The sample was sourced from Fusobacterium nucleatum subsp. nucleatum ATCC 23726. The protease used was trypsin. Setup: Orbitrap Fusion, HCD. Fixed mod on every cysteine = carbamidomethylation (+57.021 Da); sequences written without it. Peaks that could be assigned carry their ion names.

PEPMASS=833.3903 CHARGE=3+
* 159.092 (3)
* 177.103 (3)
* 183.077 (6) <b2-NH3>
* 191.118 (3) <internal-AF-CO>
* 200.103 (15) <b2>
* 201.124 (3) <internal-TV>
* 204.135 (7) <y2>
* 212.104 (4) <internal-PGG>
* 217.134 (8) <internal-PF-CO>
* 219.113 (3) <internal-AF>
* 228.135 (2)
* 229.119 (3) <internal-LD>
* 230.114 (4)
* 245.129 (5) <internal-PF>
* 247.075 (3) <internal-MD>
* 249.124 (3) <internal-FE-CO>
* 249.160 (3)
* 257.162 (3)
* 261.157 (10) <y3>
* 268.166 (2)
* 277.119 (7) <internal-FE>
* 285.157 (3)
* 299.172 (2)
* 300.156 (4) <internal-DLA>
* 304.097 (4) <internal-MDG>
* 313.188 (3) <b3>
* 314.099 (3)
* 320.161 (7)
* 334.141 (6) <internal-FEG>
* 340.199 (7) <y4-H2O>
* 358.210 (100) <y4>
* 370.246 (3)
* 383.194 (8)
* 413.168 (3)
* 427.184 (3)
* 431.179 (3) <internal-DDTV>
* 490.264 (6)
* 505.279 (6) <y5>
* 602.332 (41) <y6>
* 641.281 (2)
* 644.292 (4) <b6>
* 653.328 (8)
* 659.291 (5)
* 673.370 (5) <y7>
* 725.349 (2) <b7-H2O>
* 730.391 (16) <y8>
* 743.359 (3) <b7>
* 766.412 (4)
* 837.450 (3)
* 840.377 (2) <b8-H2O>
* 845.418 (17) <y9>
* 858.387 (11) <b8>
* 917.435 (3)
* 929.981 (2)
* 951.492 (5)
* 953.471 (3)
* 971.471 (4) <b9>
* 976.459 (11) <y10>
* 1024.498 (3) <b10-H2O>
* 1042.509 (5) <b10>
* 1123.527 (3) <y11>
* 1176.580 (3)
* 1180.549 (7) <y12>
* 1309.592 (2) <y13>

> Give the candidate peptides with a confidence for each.
AQLDDTVDLAFEGFMDGAPFPGGK - 0.99

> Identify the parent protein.
Trigger factor (tig, Q8R5Z2), residues 159 to 182.

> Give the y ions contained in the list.
y2, y3, y4, y5, y6, y7, y8, y9, y10, y11, y12 and y13.

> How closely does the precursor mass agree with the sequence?
By calculation the m/z is 833.3897, which means an error of +0.8 ppm.